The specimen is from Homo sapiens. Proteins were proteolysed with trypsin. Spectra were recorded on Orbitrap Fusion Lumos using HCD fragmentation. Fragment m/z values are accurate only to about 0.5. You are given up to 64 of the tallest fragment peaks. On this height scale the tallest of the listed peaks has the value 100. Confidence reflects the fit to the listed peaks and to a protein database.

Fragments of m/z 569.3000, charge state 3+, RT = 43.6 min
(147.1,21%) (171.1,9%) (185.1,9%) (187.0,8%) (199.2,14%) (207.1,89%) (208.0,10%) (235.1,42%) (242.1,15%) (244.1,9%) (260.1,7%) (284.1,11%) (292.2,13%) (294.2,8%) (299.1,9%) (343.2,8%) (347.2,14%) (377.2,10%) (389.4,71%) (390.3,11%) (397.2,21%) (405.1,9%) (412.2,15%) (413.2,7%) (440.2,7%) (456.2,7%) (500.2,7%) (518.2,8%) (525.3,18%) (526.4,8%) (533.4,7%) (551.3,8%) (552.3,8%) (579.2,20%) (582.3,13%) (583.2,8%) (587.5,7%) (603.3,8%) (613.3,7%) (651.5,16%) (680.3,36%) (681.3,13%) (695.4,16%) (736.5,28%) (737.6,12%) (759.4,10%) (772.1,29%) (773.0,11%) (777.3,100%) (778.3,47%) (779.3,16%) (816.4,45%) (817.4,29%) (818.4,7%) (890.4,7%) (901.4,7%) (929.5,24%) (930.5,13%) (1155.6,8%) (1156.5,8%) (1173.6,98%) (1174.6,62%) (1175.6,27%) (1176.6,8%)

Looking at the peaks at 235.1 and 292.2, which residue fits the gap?
A difference of 57.1 is observed; it matches glycine (G), residue mass 57.0.

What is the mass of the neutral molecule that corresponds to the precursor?
With 1.00728 as the proton mass, (m/z − 1.00728) × 3 = 1704.878 Da.

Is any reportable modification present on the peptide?
No modifications to list.

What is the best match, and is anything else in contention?
YAGLKPGELPTCESLK
Confidence in the match: 99%

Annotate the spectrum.
y7 (777.3) | y11 (1173.6) | a2 (207.1) | y7²⁺ (389.4) | y11 iso1 (1174.6) | y7 iso1 (778.3) | b8 (816.4) | b2 (235.1) | y6 (680.3) | y15²⁺ (772.1) | b8 iso1 (817.4) | y14²⁺ (736.5) | b9 (929.5) | y1 (147.1) | y5 (579.2) | y12²⁺ (651.5) | y2-H2O (242.1) | y3 (347.2) | y6 iso1 (681.3) | b9 iso1 (930.5) | b3 (292.2) | y7-H2O (759.4) | a4 (377.2) | b4 (405.1) | y11-NH3 (1156.5) | y11-H2O (1155.6) | y8 (890.4) | b6-NH3 (613.3) | y11²⁺ (587.5) | b5 (533.4) | y2 (260.1) | b9-H2O²⁺ (456.2)

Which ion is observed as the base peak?
For m/z 777.3, the assignment is y7: the last 7 residues (PTCESLK), charge 1+.

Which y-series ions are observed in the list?
y1, y2, y3, y5, y6, y7, y8, y11, y12, y14 and y15.